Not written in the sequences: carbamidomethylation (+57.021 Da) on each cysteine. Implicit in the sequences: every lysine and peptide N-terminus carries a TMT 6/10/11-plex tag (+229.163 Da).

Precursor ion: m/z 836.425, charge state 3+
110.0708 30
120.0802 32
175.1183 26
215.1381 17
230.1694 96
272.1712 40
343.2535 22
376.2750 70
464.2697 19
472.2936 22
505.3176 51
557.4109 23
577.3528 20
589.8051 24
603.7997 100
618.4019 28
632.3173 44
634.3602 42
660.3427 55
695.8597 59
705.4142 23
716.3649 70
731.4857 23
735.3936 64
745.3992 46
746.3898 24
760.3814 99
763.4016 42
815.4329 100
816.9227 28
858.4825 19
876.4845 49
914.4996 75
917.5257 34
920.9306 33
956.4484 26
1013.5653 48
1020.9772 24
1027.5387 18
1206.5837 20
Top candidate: IEEDVVVTDSGM[+15.9949]ELLTCVPR
Confidence in the match: almost certain
Other possibilities: -
Cleavages seen: 11 of 19
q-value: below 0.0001
Protein match: Xaa-Pro dipeptidase (PEPD, A0ABI7X4S9)
Residues: 503-522
Assigned peaks: y(1) 175.1183, intact tag 230.1694, y(2) 272.1712, b(1) 343.2535, b(2) 472.2936, y(5) 632.3173, b(4) 716.3649, y(6) 745.3992, b(5) 815.4329, y(7) 858.4825, b(6) 914.4996, b(7) 1013.5653

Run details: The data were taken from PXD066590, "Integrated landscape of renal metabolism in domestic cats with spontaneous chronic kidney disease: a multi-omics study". In terms of species, the sample is from Felis catus. Conditions of this sample: material: kidney cortex. The peptides come from proteins digested with trypsin. Recorded on Orbitrap Fusion Lumos.